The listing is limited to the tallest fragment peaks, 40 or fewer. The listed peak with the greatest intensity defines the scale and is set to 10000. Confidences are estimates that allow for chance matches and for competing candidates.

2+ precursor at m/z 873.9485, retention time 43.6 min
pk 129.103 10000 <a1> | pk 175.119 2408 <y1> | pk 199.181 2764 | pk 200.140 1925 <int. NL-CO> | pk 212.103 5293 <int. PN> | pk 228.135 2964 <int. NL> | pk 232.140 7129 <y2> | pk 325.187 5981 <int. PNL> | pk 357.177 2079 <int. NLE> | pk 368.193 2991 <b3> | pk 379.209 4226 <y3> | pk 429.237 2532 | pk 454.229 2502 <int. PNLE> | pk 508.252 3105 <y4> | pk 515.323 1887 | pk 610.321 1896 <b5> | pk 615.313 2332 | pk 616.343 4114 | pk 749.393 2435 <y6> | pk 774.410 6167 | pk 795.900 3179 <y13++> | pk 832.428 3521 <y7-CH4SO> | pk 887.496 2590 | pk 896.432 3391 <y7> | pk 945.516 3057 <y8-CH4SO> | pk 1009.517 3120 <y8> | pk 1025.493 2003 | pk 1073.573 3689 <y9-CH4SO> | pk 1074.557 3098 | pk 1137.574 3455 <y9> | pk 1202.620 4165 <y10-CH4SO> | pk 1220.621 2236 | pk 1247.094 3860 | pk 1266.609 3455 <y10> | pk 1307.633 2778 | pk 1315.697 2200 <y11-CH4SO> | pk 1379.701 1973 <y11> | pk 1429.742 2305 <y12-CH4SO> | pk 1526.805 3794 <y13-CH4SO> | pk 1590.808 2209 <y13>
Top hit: (+57.02)-VPNLEQLM(+15.99)QLEFGR
Match confidence: high
Modified residues: carbamidomethylation on the N-terminus and oxidation on M8
Formula: C76H123N21O24S
Monoisotopic mass: 1745.8771 Da
Backbone bonds with an ion: 11 of 13
Observed mass: 1745.882 Da

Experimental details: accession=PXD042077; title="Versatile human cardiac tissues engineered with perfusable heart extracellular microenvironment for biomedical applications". Derived from Sus scrofa domesticus. Decellularized porcine heart extracellular matrix (HEM) hydrogel, used as a scaffold for engineered human cardiac tissues, was profiled by bottom-up proteomics. The design tests reproducibility across production batches from one donor (A#1–A#3) and across different donor hearts (A, B, C). Sample details: material: decellularized heart extracellular matrix hydrogel. Protein digestion was performed with trypsin. Acquisition details: instrument Q Exactive HF, fragmentation HCD.